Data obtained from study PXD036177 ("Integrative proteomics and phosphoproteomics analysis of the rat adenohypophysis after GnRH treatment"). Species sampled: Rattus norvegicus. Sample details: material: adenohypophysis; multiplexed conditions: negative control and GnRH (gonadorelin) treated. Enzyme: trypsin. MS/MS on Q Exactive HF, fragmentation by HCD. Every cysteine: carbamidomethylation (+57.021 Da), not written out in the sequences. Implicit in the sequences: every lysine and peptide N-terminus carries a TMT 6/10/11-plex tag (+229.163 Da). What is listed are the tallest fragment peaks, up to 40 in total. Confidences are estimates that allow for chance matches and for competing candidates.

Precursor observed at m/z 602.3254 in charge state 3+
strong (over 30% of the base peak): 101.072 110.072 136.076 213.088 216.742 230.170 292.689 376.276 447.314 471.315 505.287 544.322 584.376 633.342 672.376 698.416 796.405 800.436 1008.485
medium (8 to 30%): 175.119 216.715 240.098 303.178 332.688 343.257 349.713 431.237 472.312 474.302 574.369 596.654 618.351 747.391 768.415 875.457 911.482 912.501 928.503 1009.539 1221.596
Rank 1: SSTQYPDVNHAK (prob. 0.99)
Modifications: only the fixed ones
Monoisotopic mass: 1803.9521 Da
Share of listed intensity explained: 60%
From protein: Malate dehydrogenase, cytoplasmic (Mdh1, O88989)
Location: 188-199
Precursor neutral mass: 1803.954 Da
Specificity: one end was not made by the enzyme
Ions assigned: 447.31 [y2]; 633.34 [b4]; 796.41 [b5]; 136.08 [immonium Y]; 376.28 [y1]; 1008.49 [b7]; 110.07 [immonium H]; 584.38 [y3]; 292.69 [y3(2+)]; 101.07 [immonium Q]; 505.29 [b3]; 230.17 [intact tag]; 698.42 [y4]; 213.09 [internal PD]; 596.65 [p-NH3(3+)]; 1221.60 [b9]; 768.42 [a5]; 349.71 [y4(2+)]; 875.46 [b6-H2O]